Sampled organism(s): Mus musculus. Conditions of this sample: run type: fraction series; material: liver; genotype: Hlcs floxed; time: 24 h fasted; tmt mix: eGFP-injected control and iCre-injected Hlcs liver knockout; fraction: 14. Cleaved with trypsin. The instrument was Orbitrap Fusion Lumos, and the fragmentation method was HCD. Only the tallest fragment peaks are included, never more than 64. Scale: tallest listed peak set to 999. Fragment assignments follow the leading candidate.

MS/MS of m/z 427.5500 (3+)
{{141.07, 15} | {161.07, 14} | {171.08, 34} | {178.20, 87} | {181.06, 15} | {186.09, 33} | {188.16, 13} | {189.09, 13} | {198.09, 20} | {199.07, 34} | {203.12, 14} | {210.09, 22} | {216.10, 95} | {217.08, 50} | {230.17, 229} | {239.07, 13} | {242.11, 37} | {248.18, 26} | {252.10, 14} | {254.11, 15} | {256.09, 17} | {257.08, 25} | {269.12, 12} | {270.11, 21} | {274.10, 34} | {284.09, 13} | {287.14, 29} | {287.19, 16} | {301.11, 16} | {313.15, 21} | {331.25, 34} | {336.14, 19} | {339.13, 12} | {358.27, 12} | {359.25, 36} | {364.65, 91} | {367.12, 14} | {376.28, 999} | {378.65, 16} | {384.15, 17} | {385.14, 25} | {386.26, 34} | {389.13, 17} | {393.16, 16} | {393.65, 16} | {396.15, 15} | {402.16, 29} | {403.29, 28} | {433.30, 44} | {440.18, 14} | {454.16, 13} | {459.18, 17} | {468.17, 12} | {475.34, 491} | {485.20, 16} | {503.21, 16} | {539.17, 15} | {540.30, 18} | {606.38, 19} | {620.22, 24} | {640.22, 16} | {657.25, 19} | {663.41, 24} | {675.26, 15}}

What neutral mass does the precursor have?
A neutral mass of 1279.628 Da follows from (m/z − 1.00728) × 3.

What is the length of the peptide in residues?
It contains 10 residues.

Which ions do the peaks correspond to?
376.28 (y1), 475.34 (y2), 606.38 (y3), 663.41 (y4), 216.10 (b2), 287.14 (b3), 402.16 (b4), 503.21 (b5), 675.26 (b7), 358.27 (y1-H2O), 359.25 (y1-NH3), 198.09 (b2-H2O), 199.07 (b2-NH3), 269.12 (b3-H2O), 270.11 (b3-NH3), 384.15 (b4-H2O), 385.14 (b4-NH3), 485.20 (b5-H2O), 657.25 (b7-H2O), 186.09 (int. NA), 189.09 (int. DT-CO), 217.08 (int. DT), 256.09 (int. TDG-H2O), 274.10 (int. TDG), 301.11 (int. NAD), 389.13 (int. DTDG), 230.17 (tag ion)

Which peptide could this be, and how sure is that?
{"TNADTDGMVK[TMT6plex]": "99%"}

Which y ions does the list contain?
y1, y2, y3 and y4.

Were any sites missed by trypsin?
No, none.